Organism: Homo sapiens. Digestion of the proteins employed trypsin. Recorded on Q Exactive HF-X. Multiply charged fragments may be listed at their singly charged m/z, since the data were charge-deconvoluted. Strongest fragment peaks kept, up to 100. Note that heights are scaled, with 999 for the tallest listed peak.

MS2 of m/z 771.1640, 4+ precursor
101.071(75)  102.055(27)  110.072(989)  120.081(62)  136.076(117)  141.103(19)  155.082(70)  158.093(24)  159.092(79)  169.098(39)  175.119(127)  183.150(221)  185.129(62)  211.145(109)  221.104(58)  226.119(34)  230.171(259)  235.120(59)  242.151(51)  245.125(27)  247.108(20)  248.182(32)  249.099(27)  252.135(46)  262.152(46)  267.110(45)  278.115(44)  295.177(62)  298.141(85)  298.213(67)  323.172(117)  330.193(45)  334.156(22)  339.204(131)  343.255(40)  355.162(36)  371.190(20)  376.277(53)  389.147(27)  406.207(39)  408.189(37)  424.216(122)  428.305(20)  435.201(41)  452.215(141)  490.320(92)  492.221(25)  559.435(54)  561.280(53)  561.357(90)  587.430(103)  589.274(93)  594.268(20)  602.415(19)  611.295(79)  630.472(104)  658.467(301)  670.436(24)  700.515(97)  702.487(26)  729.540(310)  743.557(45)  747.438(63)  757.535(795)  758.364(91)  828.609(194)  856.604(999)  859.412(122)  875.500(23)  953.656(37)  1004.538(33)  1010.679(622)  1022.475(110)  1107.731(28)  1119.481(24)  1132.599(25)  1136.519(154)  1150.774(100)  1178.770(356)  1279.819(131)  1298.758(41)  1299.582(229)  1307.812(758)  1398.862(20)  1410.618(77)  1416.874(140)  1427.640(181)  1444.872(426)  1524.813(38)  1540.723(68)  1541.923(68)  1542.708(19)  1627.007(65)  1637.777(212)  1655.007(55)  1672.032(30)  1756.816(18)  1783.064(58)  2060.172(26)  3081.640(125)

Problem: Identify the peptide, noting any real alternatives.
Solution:
1) [TMT6plex]-K[TMT6plex]AVVPGPAEHPLQYNYTFWYSR | 0.99

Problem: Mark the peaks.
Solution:
  175.119 y1
  262.152 y2
  611.295 y4
  758.364 y5
  859.412 y6
  1022.475 y7
  1136.519 y8
  1299.582 y9
  1427.640 y10
  1540.723 y11
  1637.777 y12
  587.430 b1
  658.467 b2
  757.535 b3
  856.604 b4
  953.656 b5
  1010.679 b6
  1107.731 b7
  1178.770 b8
  1307.812 b9
  1444.872 b10
  1541.923 b11
  1655.007 b12
  1783.064 b13
  2060.172 b15
  158.093 y1-NH3
  245.125 y2-NH3
  408.189 y3-NH3
  594.268 y4-NH3
  1410.618 y10-NH3
  1756.816 y13-H2O
  559.435 a1
  630.472 a2
  729.540 a3
  828.609 a4
  1150.774 a8
  1279.819 a9
  1416.874 a10
  1627.007 a12
  3081.640 p
  141.103 int. PA-CO
  155.082 int. PG
  169.098 int. PA
  183.150 int. PL-CO
  211.145 int. PL
  226.119 int. GPA
  235.120 int. HP
  242.151 int. LQ
  249.099 int. EH-H2O
  252.135 int. PGP
  267.110 int. EH
  278.115 int. YN
  298.141 int. PAE
  323.172 int. PGPA
  334.156 int. FW
  339.204 int. PLQ
  355.162 int. GPAE
  435.201 int. TFW
  452.215 int. PGPAE
  589.274 int. PGPAEH
  101.071 Q immonium
  102.055 E immonium
  110.072 H immonium
  120.081 F immonium
  136.076 Y immonium
  159.092 W immonium
  230.171 whole tag

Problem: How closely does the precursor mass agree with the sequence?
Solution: Expected m/z 771.1642; deviation -0.3 ppm.

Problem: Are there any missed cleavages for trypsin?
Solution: Missed after K1; count 1.

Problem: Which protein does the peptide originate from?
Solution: Eukaryotic translation initiation factor 4E type 2 (EIF4E2, O60573), residues 45 to 66.